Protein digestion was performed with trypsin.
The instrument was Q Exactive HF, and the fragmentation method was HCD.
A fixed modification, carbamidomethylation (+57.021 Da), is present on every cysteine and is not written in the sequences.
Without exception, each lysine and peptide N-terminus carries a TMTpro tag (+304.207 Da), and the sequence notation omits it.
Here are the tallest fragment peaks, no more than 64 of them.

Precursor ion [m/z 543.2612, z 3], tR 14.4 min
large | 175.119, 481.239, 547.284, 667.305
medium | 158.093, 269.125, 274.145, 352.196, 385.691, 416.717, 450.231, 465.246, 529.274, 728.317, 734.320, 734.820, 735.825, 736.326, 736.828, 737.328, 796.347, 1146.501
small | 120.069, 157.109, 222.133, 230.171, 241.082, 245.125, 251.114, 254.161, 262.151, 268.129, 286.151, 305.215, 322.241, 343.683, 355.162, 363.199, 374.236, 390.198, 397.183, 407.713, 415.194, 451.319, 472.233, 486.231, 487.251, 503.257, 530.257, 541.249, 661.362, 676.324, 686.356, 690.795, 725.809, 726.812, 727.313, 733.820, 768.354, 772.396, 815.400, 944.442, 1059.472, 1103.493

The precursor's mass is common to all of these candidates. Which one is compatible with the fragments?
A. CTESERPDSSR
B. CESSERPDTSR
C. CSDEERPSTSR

C fits best.

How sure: almost certain
Fragment annotation:
547.284  y5
175.119  y1
481.239  y8++
667.305  b3
416.717  y7++
352.196  y6++
158.093  y1-NH3
529.274  y5-H2O
465.246  b1
450.231  y4
796.347  b4
1146.501  y10-NH3
274.145  y5++
472.233  y8-H2O++
686.356  y6-NH3
407.713  y7-H2O++
415.194  int. EER
157.109  y1-H2O
530.257  y5-NH3
262.151  y2
245.125  y2-NH3
944.442  y8-NH3
305.215  tag ion
363.199  y3
815.400  y7-NH3
343.683  y6-NH3++
541.249  b6++
286.151  int. ER
1059.472  y9-NH3
254.161  int. RP
768.354  a4
397.183  int. EER-H2O